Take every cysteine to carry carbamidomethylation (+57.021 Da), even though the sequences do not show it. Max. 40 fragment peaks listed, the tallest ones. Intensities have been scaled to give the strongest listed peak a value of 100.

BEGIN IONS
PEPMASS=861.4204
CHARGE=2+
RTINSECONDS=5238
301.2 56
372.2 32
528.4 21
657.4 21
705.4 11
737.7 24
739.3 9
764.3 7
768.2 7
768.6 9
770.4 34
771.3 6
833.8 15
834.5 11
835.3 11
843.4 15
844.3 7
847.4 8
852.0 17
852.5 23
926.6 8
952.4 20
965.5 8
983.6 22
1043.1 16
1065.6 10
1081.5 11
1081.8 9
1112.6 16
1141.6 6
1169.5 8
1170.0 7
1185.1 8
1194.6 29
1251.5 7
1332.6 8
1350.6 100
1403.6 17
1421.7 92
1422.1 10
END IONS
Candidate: SVYEMEGGVLEGVAPGK [99%]
PTMs: none
Chemical formula: C75H120N18O26S
Precursor mass error: -4.6 ppm
Share of listed intensity explained: 70%
Bond coverage: 10 of 16
Source protein: 3-hydroxyisobutyrate dehydrogenase (AB1Y20_001910, A0AB34J7C1)
Position in protein: 77-93
Matched peaks:
y3	301.2
y4	372.2
y6	528.4
y7	657.4
b6	739.3
y15(2+)	768.6
y8	770.4
y8+i	771.3
y10	926.6
b9	952.4
y11-H2O	965.5
y11	983.6
b10	1065.6
y12	1112.6
b11	1194.6
b12	1251.5
b13-H2O	1332.6
b13	1350.6
b14-H2O	1403.6
b14	1421.7

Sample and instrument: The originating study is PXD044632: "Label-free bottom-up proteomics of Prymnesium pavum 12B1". Species sampled: Prymnesium parvum. Recorded for this sample: strain: 12B1; material: lyophilized cell pellet; extract: tryptic peptides (urea/SDS lysate). Digestion enzyme: trypsin. The mass spectrometer used was Orbitrap Fusion, with CID as the fragmentation method. Fragment tolerance: 0.5 m/z.